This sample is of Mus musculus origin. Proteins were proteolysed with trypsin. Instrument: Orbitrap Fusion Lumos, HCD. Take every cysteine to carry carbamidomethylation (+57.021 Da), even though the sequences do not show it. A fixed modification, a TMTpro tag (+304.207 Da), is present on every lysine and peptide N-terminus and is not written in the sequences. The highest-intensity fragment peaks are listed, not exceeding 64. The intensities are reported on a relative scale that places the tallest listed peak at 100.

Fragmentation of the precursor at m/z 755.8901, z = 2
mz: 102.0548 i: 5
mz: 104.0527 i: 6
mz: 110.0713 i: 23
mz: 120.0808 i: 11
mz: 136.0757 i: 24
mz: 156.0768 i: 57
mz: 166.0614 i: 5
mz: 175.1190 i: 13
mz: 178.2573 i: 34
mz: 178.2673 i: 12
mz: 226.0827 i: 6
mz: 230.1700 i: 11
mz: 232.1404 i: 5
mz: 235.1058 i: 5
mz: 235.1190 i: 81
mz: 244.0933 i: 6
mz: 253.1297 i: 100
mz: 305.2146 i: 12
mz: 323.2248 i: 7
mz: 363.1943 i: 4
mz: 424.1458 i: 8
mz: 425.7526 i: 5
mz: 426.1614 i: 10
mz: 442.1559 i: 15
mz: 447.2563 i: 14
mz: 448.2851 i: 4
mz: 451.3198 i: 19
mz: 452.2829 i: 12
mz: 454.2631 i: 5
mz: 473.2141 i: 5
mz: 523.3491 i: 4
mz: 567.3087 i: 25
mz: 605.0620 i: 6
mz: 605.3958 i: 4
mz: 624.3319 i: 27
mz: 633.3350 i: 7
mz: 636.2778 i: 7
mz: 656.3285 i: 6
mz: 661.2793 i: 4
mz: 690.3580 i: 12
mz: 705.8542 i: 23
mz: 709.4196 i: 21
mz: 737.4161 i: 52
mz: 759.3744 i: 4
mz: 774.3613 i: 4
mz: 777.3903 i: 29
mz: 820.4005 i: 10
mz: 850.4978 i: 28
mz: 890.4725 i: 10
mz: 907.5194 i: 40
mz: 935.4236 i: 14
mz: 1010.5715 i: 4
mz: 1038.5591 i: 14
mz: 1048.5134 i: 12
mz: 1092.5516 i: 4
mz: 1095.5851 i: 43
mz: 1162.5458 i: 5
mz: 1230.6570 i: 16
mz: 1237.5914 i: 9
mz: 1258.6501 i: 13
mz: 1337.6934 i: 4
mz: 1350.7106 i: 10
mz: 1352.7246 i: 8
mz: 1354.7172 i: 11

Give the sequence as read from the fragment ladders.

With m/z 755.8901 and charge 2+, the precursor has a neutral mass of 1509.766 Da.

The y ladder begins at 19.018 (water plus a proton) and is read from the C-terminus:
y1 156.0768: +137.0590 = H
y2 253.1297: +97.0529 = P
y4 473.2141: +220.0844 = possibly G + Y (order not shown)
y6 661.2793: +188.0652 = possibly G + M, or S + T (order not shown)
y7 774.3613: +113.0820 = L/I
Final y -> MH+: 736.41 = an unassigned stretch

The b-ion series, read from the N-terminus, with a start of 1.007 (one proton):
b1 452.2829: +451.2756 = F with the terminal +304.21
b2 567.3087: +115.0258 = D
b3 624.3319: +57.0232 = G
b4 737.4161: +113.0842 = L/I
b5 850.4978: +113.0817 = L/I
b6 907.5194: +57.0216 = G
b7 1038.5591: +131.0397 = M
b8 1095.5851: +57.0260 = G
b9 1258.6501: +163.0650 = Y
From the last b ion up to MH+ less water: 234.11 = possibly A + Y, or F + S, or H + P (order not shown)

This spectrum was matched to FDGILGMGYPH, which has a computed mass of 1509.761 Da. Caveat: nothing in these steps tells L from I.

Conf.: 99%
What each peak is:
253.1297,y2
235.1190,y2-H2O
156.0768,y1
737.4161,b4
1095.5851,b8
907.5194,b6
850.4978,b5
624.3319,b3
567.3087,b2
136.0757,Y immonium
110.0713,H immonium
709.4196,a4
1230.6570,a9
1038.5591,b7
1258.6501,b9
452.2829,b1
305.2146,whole tag
120.0808,F immonium
104.0527,M immonium
473.2141,y4
1010.5715,a7
661.2793,y6
774.3613,y7
1337.6934,b10-H2O